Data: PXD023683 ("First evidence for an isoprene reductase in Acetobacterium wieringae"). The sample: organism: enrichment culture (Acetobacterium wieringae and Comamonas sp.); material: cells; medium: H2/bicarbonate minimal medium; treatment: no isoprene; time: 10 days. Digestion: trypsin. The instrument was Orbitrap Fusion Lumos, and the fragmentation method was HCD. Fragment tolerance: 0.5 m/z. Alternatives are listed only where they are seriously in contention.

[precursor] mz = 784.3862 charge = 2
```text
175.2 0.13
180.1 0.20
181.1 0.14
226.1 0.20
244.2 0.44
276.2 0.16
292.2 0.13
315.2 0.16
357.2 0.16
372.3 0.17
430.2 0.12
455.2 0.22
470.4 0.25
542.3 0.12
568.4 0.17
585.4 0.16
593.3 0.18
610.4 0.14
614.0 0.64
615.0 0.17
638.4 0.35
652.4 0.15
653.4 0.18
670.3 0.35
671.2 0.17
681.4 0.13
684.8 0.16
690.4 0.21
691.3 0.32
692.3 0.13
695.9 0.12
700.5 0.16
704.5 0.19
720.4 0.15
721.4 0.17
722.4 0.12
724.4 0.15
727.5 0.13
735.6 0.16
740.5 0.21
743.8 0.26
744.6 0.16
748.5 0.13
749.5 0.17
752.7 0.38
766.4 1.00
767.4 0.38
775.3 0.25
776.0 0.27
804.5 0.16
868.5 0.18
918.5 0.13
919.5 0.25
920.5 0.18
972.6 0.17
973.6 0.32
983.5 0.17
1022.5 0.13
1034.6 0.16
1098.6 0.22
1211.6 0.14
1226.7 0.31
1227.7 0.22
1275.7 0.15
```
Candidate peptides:
1. LDKLDN[Deamidated]M[Oxidation]KYDAPK: 0.99
Mods: deamidation on N6 and oxidation on M7; Molecular formula: C68H110N16O24S; Calculated mass: 1566.7600 Da; Backbone bonds with an ion: 10 of 12; Precursor neutral mass: 1566.758 Da; Residues whose order the peaks leave open: L1-D2, P12-K13
Labelled peaks:
- y_2+, 244.2
- y_11++, 670.3
- b_4+, 470.4
- y_9+, 1098.6
- y_2-H2O+, 226.1
- y_6-NH3+, 704.5
- y_7+, 868.5
- y_5+, 593.3
- y_8+, 983.5
- b_5-NH3+, 568.4
- y_6+, 721.4
- y_3+, 315.2
- b_6+, 700.5
- b_5+, 585.4
- b_3+, 357.2
- y_10+, 1211.6
- y_4+, 430.2